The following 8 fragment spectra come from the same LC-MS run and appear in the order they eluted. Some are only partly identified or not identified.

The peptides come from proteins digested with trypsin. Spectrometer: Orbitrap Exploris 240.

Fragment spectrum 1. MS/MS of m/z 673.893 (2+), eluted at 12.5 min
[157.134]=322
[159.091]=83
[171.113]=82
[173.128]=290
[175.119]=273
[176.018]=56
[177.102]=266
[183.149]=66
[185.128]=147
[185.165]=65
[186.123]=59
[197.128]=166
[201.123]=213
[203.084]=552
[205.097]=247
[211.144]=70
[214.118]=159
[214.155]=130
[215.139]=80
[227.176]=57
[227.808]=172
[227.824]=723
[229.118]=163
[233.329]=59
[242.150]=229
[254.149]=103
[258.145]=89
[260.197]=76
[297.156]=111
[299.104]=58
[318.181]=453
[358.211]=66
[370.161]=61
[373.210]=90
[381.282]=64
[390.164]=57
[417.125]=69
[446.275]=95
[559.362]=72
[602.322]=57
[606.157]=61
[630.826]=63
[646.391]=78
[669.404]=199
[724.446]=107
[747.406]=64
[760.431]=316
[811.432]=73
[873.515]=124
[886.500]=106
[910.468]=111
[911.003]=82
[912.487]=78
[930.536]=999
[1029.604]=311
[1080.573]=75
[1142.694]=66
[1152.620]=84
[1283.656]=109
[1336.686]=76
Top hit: GFLVGINSAILSR [99%]
Backbone bonds with an ion: 7 of 12
Interpreted peaks:
[157.134]=322 (unassigned)
[159.091]=83 (unassigned)
[171.113]=82 (unassigned)
[173.128]=290 (unassigned)
[175.119]=273 (y(1))
[176.018]=56 (unassigned)
[177.102]=266 (a(2))
[183.149]=66 (unassigned)
[185.128]=147 (unassigned)
[185.165]=65 (unassigned)
[186.123]=59 (unassigned)
[197.128]=166 (unassigned)
[201.123]=213 (unassigned)
[203.084]=552 (unassigned)
[205.097]=247 (b(2))
[211.144]=70 (unassigned)
[214.118]=159 (unassigned)
[214.155]=130 (unassigned)
[215.139]=80 (unassigned)
[227.176]=57 (unassigned)
[227.808]=172 (unassigned)
[227.824]=723 (unassigned)
[229.118]=163 (unassigned)
[233.329]=59 (unassigned)
[242.150]=229 (unassigned)
[254.149]=103 (unassigned)
[258.145]=89 (unassigned)
[260.197]=76 (unassigned)
[297.156]=111 (unassigned)
[299.104]=58 (unassigned)
[318.181]=453 (b(3))
[358.211]=66 (y(3)-NH3)
[370.161]=61 (unassigned)
[373.210]=90 (unassigned)
[381.282]=64 (unassigned)
[390.164]=57 (unassigned)
[417.125]=69 (unassigned)
[446.275]=95 (unassigned)
[559.362]=72 (unassigned)
[602.322]=57 (unassigned)
[606.157]=61 (unassigned)
[630.826]=63 (unassigned)
[646.391]=78 (y(6))
[669.404]=199 (unassigned)
[724.446]=107 (unassigned)
[747.406]=64 (unassigned)
[760.431]=316 (y(7))
[811.432]=73 (unassigned)
[873.515]=124 (y(8))
[886.500]=106 (unassigned)
[910.468]=111 (unassigned)
[911.003]=82 (unassigned)
[912.487]=78 (unassigned)
[930.536]=999 (y(9))
[1029.604]=311 (y(10))
[1080.573]=75 (unassigned)
[1142.694]=66 (y(11))
[1152.620]=84 (unassigned)
[1283.656]=109 (unassigned)
[1336.686]=76 (unassigned)

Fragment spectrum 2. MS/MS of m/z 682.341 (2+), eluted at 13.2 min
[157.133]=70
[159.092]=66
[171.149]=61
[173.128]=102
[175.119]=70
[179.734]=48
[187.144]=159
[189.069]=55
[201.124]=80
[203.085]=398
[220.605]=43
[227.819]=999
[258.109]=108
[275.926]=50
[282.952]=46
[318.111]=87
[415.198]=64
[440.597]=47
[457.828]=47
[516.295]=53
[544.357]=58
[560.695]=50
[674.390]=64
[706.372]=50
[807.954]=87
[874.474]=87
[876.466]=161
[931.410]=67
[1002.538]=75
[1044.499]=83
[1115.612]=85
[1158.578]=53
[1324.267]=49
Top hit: MGEAVAMLDWIK [90%]
Backbone bonds with an ion: 4 of 11
Interpreted peaks:
[157.133]=70 (unassigned)
[159.092]=66 (W immonium)
[171.149]=61 (unassigned)
[173.128]=102 (unassigned)
[175.119]=70 (unassigned)
[179.734]=48 (unassigned)
[187.144]=159 (unassigned)
[189.069]=55 (b(2))
[201.124]=80 (unassigned)
[203.085]=398 (unassigned)
[220.605]=43 (unassigned)
[227.819]=999 (unassigned)
[258.109]=108 (unassigned)
[275.926]=50 (unassigned)
[282.952]=46 (unassigned)
[318.111]=87 (b(3))
[415.198]=64 (unassigned)
[440.597]=47 (unassigned)
[457.828]=47 (unassigned)
[516.295]=53 (unassigned)
[544.357]=58 (unassigned)
[560.695]=50 (unassigned)
[674.390]=64 (y(5))
[706.372]=50 (unassigned)
[807.954]=87 (unassigned)
[874.474]=87 (unassigned)
[876.466]=161 (y(7))
[931.410]=67 (unassigned)
[1002.538]=75 (unassigned)
[1044.499]=83 (unassigned)
[1115.612]=85 (unassigned)
[1158.578]=53 (y(10)-NH3)
[1324.267]=49 (unassigned)

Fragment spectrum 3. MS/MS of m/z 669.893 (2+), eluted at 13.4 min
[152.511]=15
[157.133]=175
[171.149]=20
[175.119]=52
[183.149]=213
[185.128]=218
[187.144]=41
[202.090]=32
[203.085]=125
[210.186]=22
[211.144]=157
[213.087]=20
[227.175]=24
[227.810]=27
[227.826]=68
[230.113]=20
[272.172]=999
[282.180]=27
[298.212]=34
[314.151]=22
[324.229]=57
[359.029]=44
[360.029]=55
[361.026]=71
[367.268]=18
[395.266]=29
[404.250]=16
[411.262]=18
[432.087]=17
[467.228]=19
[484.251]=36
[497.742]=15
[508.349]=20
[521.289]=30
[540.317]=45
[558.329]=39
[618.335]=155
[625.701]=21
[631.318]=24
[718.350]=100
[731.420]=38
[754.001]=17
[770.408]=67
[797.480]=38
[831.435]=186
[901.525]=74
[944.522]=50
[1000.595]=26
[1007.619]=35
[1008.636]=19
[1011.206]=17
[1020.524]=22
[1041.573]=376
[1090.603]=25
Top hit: ALLPILSFPDPR [99%]
Backbone bonds with an ion: 9 of 11
Interpreted peaks:
[152.511]=15 (unassigned)
[157.133]=175 (a(2))
[171.149]=20 (unassigned)
[175.119]=52 (y(1))
[183.149]=213 (int(LP-CO))
[185.128]=218 (b(2))
[187.144]=41 (unassigned)
[202.090]=32 (unassigned)
[203.085]=125 (unassigned)
[210.186]=22 (unassigned)
[211.144]=157 (int(LP))
[213.087]=20 (int(PD))
[227.175]=24 (unassigned)
[227.810]=27 (unassigned)
[227.826]=68 (unassigned)
[230.113]=20 (unassigned)
[272.172]=999 (y(2))
[282.180]=27 (unassigned)
[298.212]=34 (b(3))
[314.151]=22 (unassigned)
[324.229]=57 (int(LLP))
[359.029]=44 (unassigned)
[360.029]=55 (unassigned)
[361.026]=71 (unassigned)
[367.268]=18 (a(4))
[395.266]=29 (b(4))
[404.250]=16 (unassigned)
[411.262]=18 (int(PILS))
[432.087]=17 (unassigned)
[467.228]=19 (y(4)-NH3)
[484.251]=36 (y(4))
[497.742]=15 (unassigned)
[508.349]=20 (b(5))
[521.289]=30 (y(9)²⁺)
[540.317]=45 (unassigned)
[558.329]=39 (int(PILSF))
[618.335]=155 (unassigned)
[625.701]=21 (unassigned)
[631.318]=24 (y(5))
[718.350]=100 (y(6))
[731.420]=38 (unassigned)
[754.001]=17 (unassigned)
[770.408]=67 (unassigned)
[797.480]=38 (unassigned)
[831.435]=186 (y(7))
[901.525]=74 (unassigned)
[944.522]=50 (y(8))
[1000.595]=26 (unassigned)
[1007.619]=35 (unassigned)
[1008.636]=19 (unassigned)
[1011.206]=17 (unassigned)
[1020.524]=22 (unassigned)
[1041.573]=376 (y(9))
[1090.603]=25 (unassigned)
Probably co-isolated: IIKVEVDPLVGLLPFQAR, 3+, precursor 669.74. Ions: b(2) 227.175, y(5) 618.335, y(6) 731.420, b(7) 797.480, y(8) 901.525, y(9) 1000.595, b(9) 1007.619

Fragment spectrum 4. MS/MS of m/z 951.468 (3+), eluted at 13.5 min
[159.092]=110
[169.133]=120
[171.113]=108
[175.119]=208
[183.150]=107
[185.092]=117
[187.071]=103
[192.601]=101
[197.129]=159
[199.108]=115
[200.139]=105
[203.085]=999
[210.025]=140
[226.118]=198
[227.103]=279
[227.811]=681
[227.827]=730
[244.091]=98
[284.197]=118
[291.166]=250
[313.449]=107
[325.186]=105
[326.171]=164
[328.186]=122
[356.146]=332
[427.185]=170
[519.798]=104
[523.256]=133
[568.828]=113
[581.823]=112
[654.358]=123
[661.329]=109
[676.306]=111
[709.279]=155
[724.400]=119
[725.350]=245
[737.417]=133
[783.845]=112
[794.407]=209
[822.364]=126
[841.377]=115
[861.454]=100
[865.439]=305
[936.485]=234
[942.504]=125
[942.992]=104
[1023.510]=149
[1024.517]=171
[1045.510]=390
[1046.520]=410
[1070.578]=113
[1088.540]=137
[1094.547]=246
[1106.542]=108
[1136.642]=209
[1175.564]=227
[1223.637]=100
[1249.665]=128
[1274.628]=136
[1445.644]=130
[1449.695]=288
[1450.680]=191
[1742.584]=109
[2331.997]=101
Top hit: YGMPVQEGILITTPEEASAAFDQISGK [90%]
Backbone bonds with an ion: 10 of 26
Interpreted peaks:
[159.092]=110 (unassigned)
[169.133]=120 (unassigned)
[171.113]=108 (unassigned)
[175.119]=208 (unassigned)
[183.150]=107 (unassigned)
[185.092]=117 (unassigned)
[187.071]=103 (unassigned)
[192.601]=101 (unassigned)
[197.129]=159 (unassigned)
[199.108]=115 (unassigned)
[200.139]=105 (unassigned)
[203.085]=999 (b(2)-H2O)
[210.025]=140 (unassigned)
[226.118]=198 (unassigned)
[227.103]=279 (unassigned)
[227.811]=681 (unassigned)
[227.827]=730 (unassigned)
[244.091]=98 (unassigned)
[284.197]=118 (int(GIL))
[291.166]=250 (y(3))
[313.449]=107 (unassigned)
[325.186]=105 (int(PVQ))
[326.171]=164 (unassigned)
[328.186]=122 (unassigned)
[356.146]=332 (int(PEE))
[427.185]=170 (int(PEEA))
[519.798]=104 (unassigned)
[523.256]=133 (unassigned)
[568.828]=113 (unassigned)
[581.823]=112 (unassigned)
[654.358]=123 (unassigned)
[661.329]=109 (unassigned)
[676.306]=111 (b(6))
[709.279]=155 (unassigned)
[724.400]=119 (unassigned)
[725.350]=245 (y(14)²⁺)
[737.417]=133 (unassigned)
[783.845]=112 (unassigned)
[794.407]=209 (y(7))
[822.364]=126 (unassigned)
[841.377]=115 (unassigned)
[861.454]=100 (unassigned)
[865.439]=305 (y(8))
[936.485]=234 (y(9))
[942.504]=125 (unassigned)
[942.992]=104 (unassigned)
[1023.510]=149 (y(10))
[1024.517]=171 (y(20)²⁺)
[1045.510]=390 (unassigned)
[1046.520]=410 (unassigned)
[1070.578]=113 (unassigned)
[1088.540]=137 (b(10))
[1094.547]=246 (y(11))
[1106.542]=108 (unassigned)
[1136.642]=209 (unassigned)
[1175.564]=227 (unassigned)
[1223.637]=100 (unassigned)
[1249.665]=128 (unassigned)
[1274.628]=136 (unassigned)
[1445.644]=130 (unassigned)
[1449.695]=288 (y(14))
[1450.680]=191 (unassigned)
[1742.584]=109 (unassigned)
[2331.997]=101 (unassigned)

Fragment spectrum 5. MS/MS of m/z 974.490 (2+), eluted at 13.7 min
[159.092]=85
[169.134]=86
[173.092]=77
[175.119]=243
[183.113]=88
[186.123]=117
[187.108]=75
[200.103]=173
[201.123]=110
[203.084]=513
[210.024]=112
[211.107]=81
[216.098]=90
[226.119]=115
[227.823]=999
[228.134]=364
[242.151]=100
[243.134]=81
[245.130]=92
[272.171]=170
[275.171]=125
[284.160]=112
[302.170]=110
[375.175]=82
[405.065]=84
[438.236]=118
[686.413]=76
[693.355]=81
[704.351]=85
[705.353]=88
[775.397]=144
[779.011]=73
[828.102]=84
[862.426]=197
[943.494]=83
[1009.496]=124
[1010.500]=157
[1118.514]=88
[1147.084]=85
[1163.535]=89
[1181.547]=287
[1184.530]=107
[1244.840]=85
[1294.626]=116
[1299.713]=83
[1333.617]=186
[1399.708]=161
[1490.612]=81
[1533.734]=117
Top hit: TSLLSLSQDFDGFVYGAK [90%]
Backbone bonds with an ion: 6 of 17
Interpreted peaks:
[159.092]=85 (unassigned)
[169.134]=86 (unassigned)
[173.092]=77 (unassigned)
[175.119]=243 (unassigned)
[183.113]=88 (unassigned)
[186.123]=117 (unassigned)
[187.108]=75 (unassigned)
[200.103]=173 (unassigned)
[201.123]=110 (y(2)-NH3)
[203.084]=513 (unassigned)
[210.024]=112 (unassigned)
[211.107]=81 (unassigned)
[216.098]=90 (unassigned)
[226.119]=115 (unassigned)
[227.823]=999 (unassigned)
[228.134]=364 (unassigned)
[242.151]=100 (unassigned)
[243.134]=81 (unassigned)
[245.130]=92 (unassigned)
[272.171]=170 (unassigned)
[275.171]=125 (y(3))
[284.160]=112 (b(3)-H2O)
[302.170]=110 (b(3))
[375.175]=82 (unassigned)
[405.065]=84 (unassigned)
[438.236]=118 (y(4))
[686.413]=76 (unassigned)
[693.355]=81 (unassigned)
[704.351]=85 (unassigned)
[705.353]=88 (unassigned)
[775.397]=144 (unassigned)
[779.011]=73 (unassigned)
[828.102]=84 (unassigned)
[862.426]=197 (unassigned)
[943.494]=83 (unassigned)
[1009.496]=124 (unassigned)
[1010.500]=157 (unassigned)
[1118.514]=88 (y(10))
[1147.084]=85 (unassigned)
[1163.535]=89 (unassigned)
[1181.547]=287 (unassigned)
[1184.530]=107 (unassigned)
[1244.840]=85 (unassigned)
[1294.626]=116 (unassigned)
[1299.713]=83 (unassigned)
[1333.617]=186 (y(12))
[1399.708]=161 (unassigned)
[1490.612]=81 (unassigned)
[1533.734]=117 (y(14))

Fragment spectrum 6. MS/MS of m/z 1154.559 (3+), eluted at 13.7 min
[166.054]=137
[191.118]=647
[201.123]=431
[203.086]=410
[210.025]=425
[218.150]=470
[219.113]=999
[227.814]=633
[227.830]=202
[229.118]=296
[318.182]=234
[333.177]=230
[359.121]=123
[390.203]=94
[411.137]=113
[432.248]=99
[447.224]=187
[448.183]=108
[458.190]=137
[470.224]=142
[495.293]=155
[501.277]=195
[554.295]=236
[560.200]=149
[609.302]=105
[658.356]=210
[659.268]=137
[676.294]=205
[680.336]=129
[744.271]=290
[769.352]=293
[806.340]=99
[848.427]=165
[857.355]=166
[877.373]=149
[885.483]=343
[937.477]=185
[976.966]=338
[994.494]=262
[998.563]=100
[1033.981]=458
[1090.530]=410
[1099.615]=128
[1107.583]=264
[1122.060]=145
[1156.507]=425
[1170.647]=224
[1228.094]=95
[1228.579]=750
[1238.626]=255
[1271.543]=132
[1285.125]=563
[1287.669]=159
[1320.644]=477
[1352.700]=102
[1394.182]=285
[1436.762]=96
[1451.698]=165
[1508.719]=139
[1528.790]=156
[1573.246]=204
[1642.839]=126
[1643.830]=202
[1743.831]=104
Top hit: DLGNGNGNFFALNGSIEVNGWDATLGGLYYGKK [90%]
Backbone bonds with an ion: 9 of 32
Interpreted peaks:
[166.054]=137 (unassigned)
[191.118]=647 (unassigned)
[201.123]=431 (a(2))
[203.086]=410 (unassigned)
[210.025]=425 (unassigned)
[218.150]=470 (unassigned)
[219.113]=999 (unassigned)
[227.814]=633 (unassigned)
[227.830]=202 (unassigned)
[229.118]=296 (b(2))
[318.182]=234 (unassigned)
[333.177]=230 (unassigned)
[359.121]=123 (unassigned)
[390.203]=94 (unassigned)
[411.137]=113 (unassigned)
[432.248]=99 (unassigned)
[447.224]=187 (unassigned)
[448.183]=108 (unassigned)
[458.190]=137 (unassigned)
[470.224]=142 (unassigned)
[495.293]=155 (y(4))
[501.277]=195 (unassigned)
[554.295]=236 (unassigned)
[560.200]=149 (unassigned)
[609.302]=105 (unassigned)
[658.356]=210 (y(5))
[659.268]=137 (unassigned)
[676.294]=205 (unassigned)
[680.336]=129 (unassigned)
[744.271]=290 (unassigned)
[769.352]=293 (unassigned)
[806.340]=99 (unassigned)
[848.427]=165 (unassigned)
[857.355]=166 (unassigned)
[877.373]=149 (unassigned)
[885.483]=343 (y(8))
[937.477]=185 (unassigned)
[976.966]=338 (unassigned)
[994.494]=262 (unassigned)
[998.563]=100 (y(9))
[1033.981]=458 (unassigned)
[1090.530]=410 (unassigned)
[1099.615]=128 (y(10))
[1107.583]=264 (unassigned)
[1122.060]=145 (unassigned)
[1156.507]=425 (unassigned)
[1170.647]=224 (y(11))
[1228.094]=95 (unassigned)
[1228.579]=750 (unassigned)
[1238.626]=255 (unassigned)
[1271.543]=132 (unassigned)
[1285.125]=563 (unassigned)
[1287.669]=159 (unassigned)
[1320.644]=477 (unassigned)
[1352.700]=102 (unassigned)
[1394.182]=285 (unassigned)
[1436.762]=96 (unassigned)
[1451.698]=165 (unassigned)
[1508.719]=139 (unassigned)
[1528.790]=156 (y(14))
[1573.246]=204 (unassigned)
[1642.839]=126 (y(15))
[1643.830]=202 (y(15) M+1)
[1743.831]=104 (unassigned)

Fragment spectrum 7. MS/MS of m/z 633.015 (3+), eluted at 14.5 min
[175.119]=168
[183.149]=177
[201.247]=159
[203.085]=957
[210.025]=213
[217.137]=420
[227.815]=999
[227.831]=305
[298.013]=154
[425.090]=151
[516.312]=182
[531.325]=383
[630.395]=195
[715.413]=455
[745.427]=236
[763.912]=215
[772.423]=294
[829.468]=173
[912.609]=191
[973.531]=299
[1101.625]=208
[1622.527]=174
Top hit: [+42.0106]-TPLEEAIKDIDVSGVLR [65%]; alternatively [+42.0106]-TPIEEAIKDIDVSGVLR [25%]
Interpreted peaks, taking the likeliest candidate:
[175.119]=168 (y(1))
[183.149]=177 (unassigned)
[201.247]=159 (unassigned)
[203.085]=957 (unassigned)
[210.025]=213 (unassigned)
[217.137]=420 (unassigned)
[227.815]=999 (unassigned)
[227.831]=305 (unassigned)
[298.013]=154 (unassigned)
[425.090]=151 (unassigned)
[516.312]=182 (unassigned)
[531.325]=383 (y(5))
[630.395]=195 (y(6))
[715.413]=455 (unassigned)
[745.427]=236 (y(7))
[763.912]=215 (y(14)-NH3²⁺)
[772.423]=294 (y(14)²⁺)
[829.468]=173 (unassigned)
[912.609]=191 (unassigned)
[973.531]=299 (y(9))
[1101.625]=208 (y(10))
[1622.527]=174 (unassigned)

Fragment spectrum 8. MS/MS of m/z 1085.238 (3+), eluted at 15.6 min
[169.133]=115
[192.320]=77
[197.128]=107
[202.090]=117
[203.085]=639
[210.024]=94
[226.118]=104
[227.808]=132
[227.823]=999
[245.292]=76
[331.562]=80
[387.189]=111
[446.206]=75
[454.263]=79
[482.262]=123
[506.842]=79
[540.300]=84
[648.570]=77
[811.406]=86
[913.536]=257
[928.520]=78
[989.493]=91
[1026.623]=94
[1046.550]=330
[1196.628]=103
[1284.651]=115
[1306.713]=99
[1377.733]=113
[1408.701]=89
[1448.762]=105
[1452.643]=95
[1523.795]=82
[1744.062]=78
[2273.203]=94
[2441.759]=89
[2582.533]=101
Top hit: GLDTISVTGNILRDYLTDLFPIMELGTSAK [60%]
Interpreted peaks:
[169.133]=115 (unassigned)
[192.320]=77 (unassigned)
[197.128]=107 (unassigned)
[202.090]=117 (unassigned)
[203.085]=639 (unassigned)
[210.024]=94 (unassigned)
[226.118]=104 (unassigned)
[227.808]=132 (unassigned)
[227.823]=999 (unassigned)
[245.292]=76 (unassigned)
[331.562]=80 (unassigned)
[387.189]=111 (b(4))
[446.206]=75 (unassigned)
[454.263]=79 (unassigned)
[482.262]=123 (b(5)-H2O)
[506.842]=79 (unassigned)
[540.300]=84 (unassigned)
[648.570]=77 (unassigned)
[811.406]=86 (unassigned)
[913.536]=257 (unassigned)
[928.520]=78 (unassigned)
[989.493]=91 (unassigned)
[1026.623]=94 (unassigned)
[1046.550]=330 (y(10))
[1196.628]=103 (y(21)-H2O²⁺)
[1284.651]=115 (unassigned)
[1306.713]=99 (y(12))
[1377.733]=113 (y(25)²⁺)
[1408.701]=89 (unassigned)
[1448.762]=105 (unassigned)
[1452.643]=95 (unassigned)
[1523.795]=82 (unassigned)
[1744.062]=78 (unassigned)
[2273.203]=94 (unassigned)
[2441.759]=89 (unassigned)
[2582.533]=101 (unassigned)